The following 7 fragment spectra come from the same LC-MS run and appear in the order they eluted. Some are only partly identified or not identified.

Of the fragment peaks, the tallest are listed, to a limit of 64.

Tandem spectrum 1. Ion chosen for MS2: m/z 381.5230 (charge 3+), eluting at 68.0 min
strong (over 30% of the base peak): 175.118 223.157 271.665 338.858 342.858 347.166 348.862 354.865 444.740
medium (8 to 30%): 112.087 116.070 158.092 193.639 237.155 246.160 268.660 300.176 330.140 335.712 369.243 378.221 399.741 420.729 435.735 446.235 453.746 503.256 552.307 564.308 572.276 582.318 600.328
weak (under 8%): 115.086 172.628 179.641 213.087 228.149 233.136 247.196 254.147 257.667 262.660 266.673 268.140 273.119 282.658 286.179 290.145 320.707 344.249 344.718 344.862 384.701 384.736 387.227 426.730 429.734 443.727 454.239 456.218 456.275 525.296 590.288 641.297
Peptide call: (+229.16)-RSS(+79.97)GVGDR
Confidence: likely, 80%
Competing matches: (+229.16)-RS(+79.97)SGVGDR - long shot, 20%
The doubt is over which residue is modified.
Matched peaks for the leading candidate: {"112.087": "imm R-NH3", "158.092": "y1-NH3", "175.118": "y1", "193.639": "b1^2", "228.149": "b2-H2O^2", "237.155": "b2^2", "271.665": "b3-H3PO4^2", "273.119": "y2-NH3", "290.145": "y2", "300.176": "b4-H3PO4^2", "330.140": "y3-NH3", "347.166": "y3", "348.862": "p-H3PO4^3", "378.221": "b6-H3PO4^2", "435.735": "b7-H3PO4^2", "446.235": "y4", "456.275": "b2-NH3", "503.256": "y5", "572.276": "y6-H3PO4"}

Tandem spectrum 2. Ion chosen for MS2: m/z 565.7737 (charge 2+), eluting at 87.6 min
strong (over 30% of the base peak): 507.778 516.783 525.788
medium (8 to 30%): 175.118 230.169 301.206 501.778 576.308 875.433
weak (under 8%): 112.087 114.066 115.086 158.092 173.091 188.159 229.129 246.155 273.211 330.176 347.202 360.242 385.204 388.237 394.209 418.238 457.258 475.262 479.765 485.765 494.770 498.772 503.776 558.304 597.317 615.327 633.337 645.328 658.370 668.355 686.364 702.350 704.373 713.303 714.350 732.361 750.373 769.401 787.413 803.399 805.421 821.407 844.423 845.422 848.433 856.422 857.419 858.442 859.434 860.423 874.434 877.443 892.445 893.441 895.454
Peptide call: (+229.16)-ASS(+79.97)TGATAR
Confidence: near certain, 98%
Formula: C39[13C]4H77N13[15N]O19P; Monoisotopic mass: 1129.5332 Da; Protein match: Uncharacterized protein (CHLRE_01g025600v5, A0A2K3E6D0); Protein's organism: Chlamydomonas reinhardtii
Matched peaks: {"112.087": "imm R-NH3", "158.092": "y1-NH3", "173.091": "int AT", "175.118": "y1", "229.129": "y2-NH3", "230.169": "tag ion", "246.155": "y2", "273.211": "a1", "301.206": "b1", "330.176": "y3-NH3", "347.202": "y3", "360.242": "a2", "388.237": "b2", "418.238": "y4", "457.258": "b3-H3PO4", "475.262": "y5", "516.783": "p-H3PO4^2", "558.304": "b4-H3PO4", "576.308": "y6", "615.327": "b5-H3PO4", "645.328": "y7-H3PO4", "686.364": "b6-H3PO4", "713.303": "b5", "732.361": "y8-H3PO4", "787.413": "b7-H3PO4", "858.442": "b8-H3PO4"}

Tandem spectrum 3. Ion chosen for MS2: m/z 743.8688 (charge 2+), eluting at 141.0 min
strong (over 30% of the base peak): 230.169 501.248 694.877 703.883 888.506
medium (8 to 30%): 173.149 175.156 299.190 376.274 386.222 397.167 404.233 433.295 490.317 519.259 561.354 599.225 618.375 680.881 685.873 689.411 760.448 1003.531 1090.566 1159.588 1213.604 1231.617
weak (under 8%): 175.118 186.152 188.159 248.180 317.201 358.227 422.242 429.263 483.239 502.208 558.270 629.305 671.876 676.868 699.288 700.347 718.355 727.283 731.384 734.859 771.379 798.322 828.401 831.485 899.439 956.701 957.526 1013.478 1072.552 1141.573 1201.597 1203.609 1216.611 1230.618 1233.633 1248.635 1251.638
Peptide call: (+229.16)-S(+79.97)SDGAAAGAGGK(+229.16)
Confidence: very likely, 95%
Formula: C52[13C]8H102N15[15N]2O24P; Monoisotopic mass: 1485.7230 Da
Matched peaks: {"230.169": "tag ion", "376.274": "y1", "386.222": "b2-H3PO4", "397.167": "b1", "433.295": "y2", "490.317": "y3", "501.248": "b3-H3PO4", "558.270": "b4-H3PO4", "561.354": "y4", "599.225": "b3", "618.375": "y5", "629.305": "b5-H3PO4", "689.411": "y6", "694.877": "p-H3PO4^2", "699.288": "a5", "700.347": "b6-H3PO4", "727.283": "b5", "734.859": "p-H2O^2", "760.448": "y7", "771.379": "b7-H3PO4", "798.322": "b6", "828.401": "b8-H3PO4", "831.485": "y8", "888.506": "y9", "899.439": "b9-H3PO4", "1003.531": "y10", "1013.478": "b11-H3PO4", "1072.552": "y11-H2O", "1090.566": "y11"}

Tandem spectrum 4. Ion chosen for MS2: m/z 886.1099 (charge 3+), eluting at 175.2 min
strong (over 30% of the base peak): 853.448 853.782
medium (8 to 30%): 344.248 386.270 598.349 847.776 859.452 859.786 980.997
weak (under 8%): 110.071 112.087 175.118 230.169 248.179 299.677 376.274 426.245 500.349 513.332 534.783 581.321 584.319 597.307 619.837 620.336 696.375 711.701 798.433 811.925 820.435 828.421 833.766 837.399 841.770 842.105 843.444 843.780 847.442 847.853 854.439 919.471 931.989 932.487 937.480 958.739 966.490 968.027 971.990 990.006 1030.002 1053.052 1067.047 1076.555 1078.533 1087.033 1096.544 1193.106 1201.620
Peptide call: (+229.16)-RPDSPGAASVASSARPGS(+79.97)VGGGPPGR
Confidence: long shot, 30%
Competing matches: (+229.16)-RPDSPGAASVAS(+79.97)SARPGSVGGGPPGR - long shot, 30%; (+229.16)-RPDSPGAASVASS(+79.97)ARPGSVGGGPPGR - long shot, 25%
The doubt is over which residue is modified.
Protein match: Flagellar associated protein (CHLRE_09g387689v5, A0A2K3DDV4); Protein's organism: Chlamydomonas reinhardtii
Matched peaks for the leading candidate: {"112.087": "imm R-NH3", "175.118": "y1", "230.169": "tag ion", "299.677": "b3^2", "386.270": "b1", "426.245": "y4", "534.783": "b9^2", "581.321": "b3-NH3", "584.319": "b10^2", "597.307": "y7", "598.349": "b3", "619.837": "b11^2", "620.336": "b11^2 M+1", "696.375": "y8", "811.925": "b15-NH3^2", "820.435": "b15^2", "853.448": "p-H3PO4^3", "853.782": "p-H3PO4^3 M+1", "919.471": "y11-H3PO4", "931.989": "b18-H3PO4^2", "937.480": "y22-H3PO4^2", "980.997": "y23-H3PO4^2", "1067.047": "b22-H3PO4^2", "1087.033": "y25-H3PO4^2"}

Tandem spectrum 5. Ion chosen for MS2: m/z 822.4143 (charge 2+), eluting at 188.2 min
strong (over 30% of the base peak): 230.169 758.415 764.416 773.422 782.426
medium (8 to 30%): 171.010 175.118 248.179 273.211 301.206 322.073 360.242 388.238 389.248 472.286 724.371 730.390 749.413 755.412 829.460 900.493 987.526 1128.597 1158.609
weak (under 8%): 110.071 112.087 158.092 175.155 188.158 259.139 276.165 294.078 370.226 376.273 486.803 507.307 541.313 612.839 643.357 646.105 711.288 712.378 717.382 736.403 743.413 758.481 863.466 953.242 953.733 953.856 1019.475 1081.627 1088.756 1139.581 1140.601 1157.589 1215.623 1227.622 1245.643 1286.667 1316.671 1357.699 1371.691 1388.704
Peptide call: (+229.16)-ASPSASVASST(+79.97)LTR
Confidence: very likely, 90%
Competing matches: (+229.16)-ASPSASVASS(+79.97)TLTR - long shot, 10%
The doubt is over which residue is modified.
Formula: C62[13C]4H116N18[15N]O27P; Monoisotopic mass: 1642.8130 Da
Matched peaks for the leading candidate: {"112.087": "imm R-NH3", "158.092": "y1-NH3", "175.118": "y1", "230.169": "tag ion", "259.139": "y2-NH3", "273.211": "a1", "276.165": "y2", "301.206": "b1", "360.242": "a2", "370.226": "b2-H2O", "388.238": "b2", "389.248": "y3", "472.286": "y4-H3PO4", "643.357": "b5", "712.378": "b6-H2O", "717.382": "y7-H3PO4", "730.390": "b6", "773.422": "p-H3PO4^2", "829.460": "b7", "900.493": "b8", "987.526": "b9", "1157.589": "b11-H3PO4", "1158.609": "y12-H3PO4", "1245.643": "y13-H3PO4"}

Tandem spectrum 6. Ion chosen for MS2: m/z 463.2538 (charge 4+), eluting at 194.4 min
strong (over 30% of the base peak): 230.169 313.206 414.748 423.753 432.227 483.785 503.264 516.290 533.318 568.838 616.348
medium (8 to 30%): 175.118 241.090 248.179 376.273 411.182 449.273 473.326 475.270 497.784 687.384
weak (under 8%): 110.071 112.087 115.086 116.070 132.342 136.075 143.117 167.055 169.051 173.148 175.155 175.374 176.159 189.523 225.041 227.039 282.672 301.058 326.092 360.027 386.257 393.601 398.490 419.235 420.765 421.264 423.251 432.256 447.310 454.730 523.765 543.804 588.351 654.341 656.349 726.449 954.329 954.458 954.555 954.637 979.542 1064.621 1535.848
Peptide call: (+229.16)-SDALAVS(+79.97)GPNRPK(+229.16)
Confidence: near certain, 99%
Formula: C71[13C]8H135N20[15N]2O26P; Monoisotopic mass: 1848.9865 Da
Matched peaks: {"112.087": "imm R-NH3", "230.169": "tag ion", "376.273": "y1", "420.765": "y5^2", "432.227": "b2", "449.273": "y6^2", "473.326": "y2", "475.270": "a3", "483.785": "y7-H3PO4^2", "503.264": "b3", "523.765": "y7-H2O^2", "533.318": "y8-H3PO4^2", "568.838": "y9-H3PO4^2", "588.351": "a4", "616.348": "b4", "687.384": "b5", "726.449": "y4-NH3"}

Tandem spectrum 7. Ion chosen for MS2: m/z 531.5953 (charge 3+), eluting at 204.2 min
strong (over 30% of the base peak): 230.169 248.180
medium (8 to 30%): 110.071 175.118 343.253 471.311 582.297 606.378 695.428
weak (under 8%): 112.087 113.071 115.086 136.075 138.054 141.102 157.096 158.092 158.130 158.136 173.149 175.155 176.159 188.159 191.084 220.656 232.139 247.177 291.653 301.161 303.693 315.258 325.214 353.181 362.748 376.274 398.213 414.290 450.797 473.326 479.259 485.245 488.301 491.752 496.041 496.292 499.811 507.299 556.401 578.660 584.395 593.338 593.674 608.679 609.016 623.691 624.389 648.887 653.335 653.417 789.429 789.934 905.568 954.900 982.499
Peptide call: (+229.16)-LPPSAM(+15.99)APSPS(+79.97)GR
Confidence: likely, 70%
Competing matches: (+229.16)-LPPSAM(+15.99)APS(+79.97)PSGR - long shot, 30%
The doubt is over which residue is modified.
Protein match: Uncharacterized protein (CHLRE_03g202001v5, A0A2K3DZM3); Protein's organism: Chlamydomonas reinhardtii
Matched peaks for the leading candidate: {"112.087": "imm R-NH3", "158.092": "y1-NH3", "175.118": "y1", "230.169": "tag ion", "232.139": "y2", "291.653": "y6-H3PO4^2", "301.161": "y3-H3PO4", "315.258": "a1", "343.253": "b1", "353.181": "int PPSA", "398.213": "y4-H3PO4", "485.245": "y5-H3PO4", "582.297": "y6-H3PO4", "606.378": "b4-H2O", "624.389": "b4", "653.335": "y7-H3PO4", "695.428": "b5"}

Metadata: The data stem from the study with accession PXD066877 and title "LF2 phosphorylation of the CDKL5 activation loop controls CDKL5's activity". Source species: Chlamydomonas reinhardtii. Flagella proteins separated by SDS-PAGE, in-gel trypsin digestion, TMT 6-plex labelling, high-pH reversed-phase fractionation (8 fractions) or Fe-NTA phosphopeptide enrichment; nanoLC C18 on Q Exactive Plus or Orbitrap Fusion. Proteolysis was carried out with trypsin. Method used for fragmentation: HCD.